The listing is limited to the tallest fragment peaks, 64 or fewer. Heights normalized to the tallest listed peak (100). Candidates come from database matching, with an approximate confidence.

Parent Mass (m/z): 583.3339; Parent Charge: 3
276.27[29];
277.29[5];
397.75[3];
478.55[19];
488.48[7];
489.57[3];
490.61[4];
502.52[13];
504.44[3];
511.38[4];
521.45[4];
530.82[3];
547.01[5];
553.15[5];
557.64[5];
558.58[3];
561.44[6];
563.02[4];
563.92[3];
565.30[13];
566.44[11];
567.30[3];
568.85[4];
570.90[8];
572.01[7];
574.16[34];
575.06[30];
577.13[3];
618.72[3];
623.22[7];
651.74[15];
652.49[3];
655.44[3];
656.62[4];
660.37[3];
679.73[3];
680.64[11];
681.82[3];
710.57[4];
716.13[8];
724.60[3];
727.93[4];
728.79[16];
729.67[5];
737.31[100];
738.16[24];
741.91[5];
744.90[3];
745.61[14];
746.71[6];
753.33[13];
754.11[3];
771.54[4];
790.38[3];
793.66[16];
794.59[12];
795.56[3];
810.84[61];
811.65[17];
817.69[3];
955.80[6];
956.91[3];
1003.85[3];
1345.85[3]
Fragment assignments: 276.27 = y2 +TR, 504.44 = y4 +ID, 745.61 = y6 +QI, 955.80 = y8 +PI, 478.55 = y8 2+, 547.01 = y9 2+ +H, 753.33 = y12 2+ +WII, 810.84 = y13 2+ +D, 656.62 = b5, 793.66 = b6 +H, 1003.85 = b8 +PI, 623.22 = b10 2+ +QI, 679.73 = b11 2+ +I, 737.31 = b12 2+ +D, 502.52 = b8 2+ or y12 3+, 746.71 = y6 isotope, 956.91 = y8 isotope
Ranking:
  KDWIIHPIQIIDTR [99%]
Formula: C81H130N22O21
Mass error: +1.0 ppm
Bond coverage: 8 of 13
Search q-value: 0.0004
Order taken from the database: W3-I5, P7-I8, Q9-I10, T13-R14

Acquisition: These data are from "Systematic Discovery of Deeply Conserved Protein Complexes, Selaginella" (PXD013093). Sample from Selaginella moellendorffii. The sample: run type: fraction series; material: green tissue; extract: native protein extract, size exclusion chromatography; fraction: SEC fraction 30. Proteins were subjected to digestion with trypsin. Run on Orbitrap Fusion Lumos. MS2 resolution: low (0.5 m/z tolerance).